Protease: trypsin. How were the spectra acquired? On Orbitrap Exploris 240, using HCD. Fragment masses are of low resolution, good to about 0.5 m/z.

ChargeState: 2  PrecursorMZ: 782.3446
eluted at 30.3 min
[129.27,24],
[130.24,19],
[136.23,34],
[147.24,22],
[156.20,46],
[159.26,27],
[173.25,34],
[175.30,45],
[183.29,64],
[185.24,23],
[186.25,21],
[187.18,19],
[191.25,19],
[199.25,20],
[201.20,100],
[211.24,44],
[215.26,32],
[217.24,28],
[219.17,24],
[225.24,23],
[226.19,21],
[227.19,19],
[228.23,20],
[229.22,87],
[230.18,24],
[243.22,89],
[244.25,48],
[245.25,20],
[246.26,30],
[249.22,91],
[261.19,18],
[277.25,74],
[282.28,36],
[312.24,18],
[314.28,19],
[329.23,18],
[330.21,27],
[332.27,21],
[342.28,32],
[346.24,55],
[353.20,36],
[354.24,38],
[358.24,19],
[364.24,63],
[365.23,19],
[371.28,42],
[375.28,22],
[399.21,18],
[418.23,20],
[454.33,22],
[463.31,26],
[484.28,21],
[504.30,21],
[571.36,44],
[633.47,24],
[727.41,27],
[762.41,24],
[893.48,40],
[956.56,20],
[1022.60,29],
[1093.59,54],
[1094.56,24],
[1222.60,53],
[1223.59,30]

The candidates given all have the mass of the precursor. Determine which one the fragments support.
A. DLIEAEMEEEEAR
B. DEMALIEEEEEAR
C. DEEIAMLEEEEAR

DLIEAEMEEEEAR, option A.

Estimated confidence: secure, 99%
Matched peaks: 175.30 y1, 201.20 a2, 211.24 b2-H2O, 228.23 y2-H2O, 229.22 b2, 246.26 y2, 314.28 a3, 342.28 b3, 358.24 y3-NH3, 375.28 y3, 454.33 b4-NH3, 504.30 y4, 633.47 y5, 762.41 y6, 893.48 y7, 1022.60 y8, 1093.59 y9, 1094.56 y9 isotope, 1222.60 y10, 1223.59 y10 isotope